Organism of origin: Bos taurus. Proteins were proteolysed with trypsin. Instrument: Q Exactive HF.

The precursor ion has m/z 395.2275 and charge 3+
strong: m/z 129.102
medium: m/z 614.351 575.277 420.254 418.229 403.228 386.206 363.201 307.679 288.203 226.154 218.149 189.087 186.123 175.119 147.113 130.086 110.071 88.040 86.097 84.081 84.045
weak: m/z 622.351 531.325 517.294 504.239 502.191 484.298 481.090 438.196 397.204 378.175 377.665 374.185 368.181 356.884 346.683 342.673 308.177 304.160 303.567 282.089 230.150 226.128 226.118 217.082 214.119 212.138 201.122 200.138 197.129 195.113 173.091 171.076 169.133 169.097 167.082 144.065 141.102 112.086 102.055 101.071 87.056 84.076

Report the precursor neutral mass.
A neutral mass of 1182.661 Da follows from (m/z − 1.00728) × 3.

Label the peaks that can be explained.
[(84.045, "E-H2O immonium"), (84.081, "K-NH3 immonium"), (88.040, "a1"), (102.055, "E immonium"), (129.102, "y1-H2O"), (130.086, "y1-NH3"), (147.113, "y1"), (173.091, "b3^2"), (189.087, "a2"), (200.138, "y2-H2O"), (201.122, "y2-NH3"), (217.082, "b2"), (218.149, "y2"), (307.679, "y6^2"), (356.884, "y10^3"), (418.229, "y4"), (420.254, "y8^2"), (484.298, "y9^2"), (517.294, "y5"), (614.351, "y6"), (622.351, "int. PKPVAE")]

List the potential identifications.
1) DTKPKPVAEAK - 99%